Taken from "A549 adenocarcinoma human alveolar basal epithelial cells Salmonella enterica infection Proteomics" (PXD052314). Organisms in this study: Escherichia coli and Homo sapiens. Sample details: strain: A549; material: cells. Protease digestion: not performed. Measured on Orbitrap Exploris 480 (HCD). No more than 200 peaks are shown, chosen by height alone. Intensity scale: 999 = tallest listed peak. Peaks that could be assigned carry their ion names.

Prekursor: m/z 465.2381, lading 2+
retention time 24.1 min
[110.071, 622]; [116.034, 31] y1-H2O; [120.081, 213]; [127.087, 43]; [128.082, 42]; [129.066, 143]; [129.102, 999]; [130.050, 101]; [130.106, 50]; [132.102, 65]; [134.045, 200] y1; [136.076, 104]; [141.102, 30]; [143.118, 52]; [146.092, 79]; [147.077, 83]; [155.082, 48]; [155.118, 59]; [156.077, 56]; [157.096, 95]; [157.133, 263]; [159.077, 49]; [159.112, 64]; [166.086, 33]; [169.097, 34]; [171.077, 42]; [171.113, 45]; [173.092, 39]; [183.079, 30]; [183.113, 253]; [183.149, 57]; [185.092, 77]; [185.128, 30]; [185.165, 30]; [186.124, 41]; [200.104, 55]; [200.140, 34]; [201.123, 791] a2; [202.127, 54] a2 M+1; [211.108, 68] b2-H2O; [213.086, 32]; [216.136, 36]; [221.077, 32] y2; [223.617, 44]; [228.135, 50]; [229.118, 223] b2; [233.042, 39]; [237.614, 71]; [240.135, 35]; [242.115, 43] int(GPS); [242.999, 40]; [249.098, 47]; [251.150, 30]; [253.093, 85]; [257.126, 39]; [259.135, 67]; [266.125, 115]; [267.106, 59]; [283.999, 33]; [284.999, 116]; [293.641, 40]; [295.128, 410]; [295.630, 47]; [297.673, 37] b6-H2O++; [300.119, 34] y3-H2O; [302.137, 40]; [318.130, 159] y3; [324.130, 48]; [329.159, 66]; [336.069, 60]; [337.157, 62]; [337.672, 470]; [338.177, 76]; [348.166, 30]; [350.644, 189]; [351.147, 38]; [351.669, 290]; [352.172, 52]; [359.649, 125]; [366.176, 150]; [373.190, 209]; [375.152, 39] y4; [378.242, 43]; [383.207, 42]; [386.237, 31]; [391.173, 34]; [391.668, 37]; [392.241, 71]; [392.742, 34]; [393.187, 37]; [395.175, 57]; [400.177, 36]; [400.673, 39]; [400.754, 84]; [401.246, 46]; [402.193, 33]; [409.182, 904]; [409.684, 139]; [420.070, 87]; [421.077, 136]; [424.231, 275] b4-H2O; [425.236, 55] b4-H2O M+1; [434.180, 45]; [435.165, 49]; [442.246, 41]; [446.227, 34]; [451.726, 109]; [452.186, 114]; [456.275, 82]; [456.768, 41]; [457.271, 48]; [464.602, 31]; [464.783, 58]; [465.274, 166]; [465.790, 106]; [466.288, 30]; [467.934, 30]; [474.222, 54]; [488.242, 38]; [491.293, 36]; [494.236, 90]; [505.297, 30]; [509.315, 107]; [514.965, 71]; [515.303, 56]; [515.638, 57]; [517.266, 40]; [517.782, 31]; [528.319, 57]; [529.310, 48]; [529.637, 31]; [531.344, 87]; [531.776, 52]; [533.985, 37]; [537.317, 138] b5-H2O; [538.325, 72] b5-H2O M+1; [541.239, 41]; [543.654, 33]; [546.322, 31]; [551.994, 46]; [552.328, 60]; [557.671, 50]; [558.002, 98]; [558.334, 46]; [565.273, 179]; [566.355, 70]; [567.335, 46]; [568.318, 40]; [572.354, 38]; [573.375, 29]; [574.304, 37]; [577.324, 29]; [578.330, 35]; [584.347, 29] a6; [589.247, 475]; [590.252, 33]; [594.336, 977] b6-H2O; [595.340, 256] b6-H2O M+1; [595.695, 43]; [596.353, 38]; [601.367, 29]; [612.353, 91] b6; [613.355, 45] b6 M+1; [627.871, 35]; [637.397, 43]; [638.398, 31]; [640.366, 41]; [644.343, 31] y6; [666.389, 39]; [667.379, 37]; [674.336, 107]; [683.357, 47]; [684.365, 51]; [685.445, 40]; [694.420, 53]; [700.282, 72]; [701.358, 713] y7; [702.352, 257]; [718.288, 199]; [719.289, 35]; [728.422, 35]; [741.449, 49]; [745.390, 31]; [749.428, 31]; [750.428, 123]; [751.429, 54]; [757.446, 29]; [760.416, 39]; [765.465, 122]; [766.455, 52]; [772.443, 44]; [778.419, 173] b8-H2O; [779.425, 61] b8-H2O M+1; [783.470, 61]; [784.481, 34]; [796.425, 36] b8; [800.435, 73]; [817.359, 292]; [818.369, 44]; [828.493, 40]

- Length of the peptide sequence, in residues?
  A total of 9 residues.

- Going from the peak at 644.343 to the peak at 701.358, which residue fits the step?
  That is a gap of 57.015, so it matches glycine (G) (residue mass 57.021).

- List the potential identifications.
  {"EVGRLGPSD": "high, 98%"}

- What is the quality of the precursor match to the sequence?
  Calculated m/z 465.2380 implies an error of +0.3 ppm.

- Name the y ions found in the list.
  y1, y2, y3, y4, y6 and y7.

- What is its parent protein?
  cAMP-dependent protein kinase type I-beta regulatory subunit (PRKAR1B, P31321, Homo sapiens), residues 314 to 322 (shared; other genes: 1).

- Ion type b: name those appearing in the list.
  b2, b6 and b8.